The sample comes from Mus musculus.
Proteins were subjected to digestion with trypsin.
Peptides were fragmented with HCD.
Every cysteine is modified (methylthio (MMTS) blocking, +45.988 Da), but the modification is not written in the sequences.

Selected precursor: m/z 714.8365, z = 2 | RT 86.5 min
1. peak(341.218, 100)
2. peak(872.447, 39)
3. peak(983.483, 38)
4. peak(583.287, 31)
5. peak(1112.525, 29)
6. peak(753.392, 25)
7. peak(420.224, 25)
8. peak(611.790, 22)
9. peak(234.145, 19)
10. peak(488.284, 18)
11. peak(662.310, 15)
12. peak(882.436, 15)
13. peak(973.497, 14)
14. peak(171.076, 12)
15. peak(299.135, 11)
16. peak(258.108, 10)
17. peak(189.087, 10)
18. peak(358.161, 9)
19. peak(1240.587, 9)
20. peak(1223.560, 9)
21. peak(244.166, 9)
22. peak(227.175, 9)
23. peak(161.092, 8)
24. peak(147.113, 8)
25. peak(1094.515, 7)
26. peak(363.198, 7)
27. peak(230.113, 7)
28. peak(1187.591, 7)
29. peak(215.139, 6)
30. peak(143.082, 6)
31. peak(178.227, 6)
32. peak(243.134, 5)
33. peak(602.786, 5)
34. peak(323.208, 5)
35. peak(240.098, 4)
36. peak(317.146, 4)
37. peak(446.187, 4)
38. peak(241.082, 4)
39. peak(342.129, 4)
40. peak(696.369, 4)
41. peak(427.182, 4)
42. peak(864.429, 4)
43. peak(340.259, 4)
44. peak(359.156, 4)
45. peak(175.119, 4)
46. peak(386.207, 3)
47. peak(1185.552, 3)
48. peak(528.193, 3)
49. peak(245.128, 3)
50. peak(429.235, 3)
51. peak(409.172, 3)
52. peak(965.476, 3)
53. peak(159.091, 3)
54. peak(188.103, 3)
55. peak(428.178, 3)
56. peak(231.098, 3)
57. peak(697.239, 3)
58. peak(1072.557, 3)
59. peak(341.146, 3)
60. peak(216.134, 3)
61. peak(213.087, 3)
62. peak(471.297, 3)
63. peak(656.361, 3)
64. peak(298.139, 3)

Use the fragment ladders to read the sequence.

The precursor appears at m/z 714.8365 with charge 2+; its neutral mass is 1427.658 Da.

y ions in order from the C-terminus, measured from water plus a proton (19.018):
y1 147.113: +128.095 = K
y2 234.145: +87.032 = S
y3 420.224: +186.079 = W
y4 583.287: +163.063 = Y
y5 696.369: +113.082 = L/I
y6 753.392: +57.023 = G
y7 882.436: +129.044 = E
y8 983.483: +101.047 = T
y9 1112.525: +129.042 = E
y10 1240.587: +128.062 = Q
What is left from the last y ion to MH+: 188.08 = tentatively G + M, or S + T, order unknown

b series, read from the N-terminus, beginning at a proton (1.007):
b2 189.087: +188.080 = tentatively G + M, or S + T, order unknown
b3 317.146: +128.059 = Q
b4 446.187: +129.041 = E

These singly charged ions give only part of the sequence: [188.080]QETEGLYWSK. L stands for leucine or isoleucine, which have the same mass.

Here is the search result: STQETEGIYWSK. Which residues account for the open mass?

Gap 188.080 -> ST (188.080)
Whole peptide: calculated 1427.657 Da, measured 1427.658.

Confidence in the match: high
Annotation:
147.113,y1
234.145,y2
420.224,y3
583.287,y4
696.369,y5
753.392,y6
882.436,y7
983.483,y8
1112.525,y9
1240.587,y10
189.087,b2
317.146,b3
446.187,b4
216.134,y2-H2O
864.429,y7-H2O
965.476,y8-H2O
1094.515,y9-H2O
1223.560,y10-NH3
611.790,y10-H2O++
662.310,y11-H2O++
171.076,b2-H2O
299.135,b3-H2O
428.178,b4-H2O
161.092,a2
213.087,int. ET-H2O
230.113,int. TQ
231.098,int. ET
240.098,int. QE-H2O
258.108,int. QE
341.146,int. TQE-H2O
359.156,int. TQE
159.091,immonium W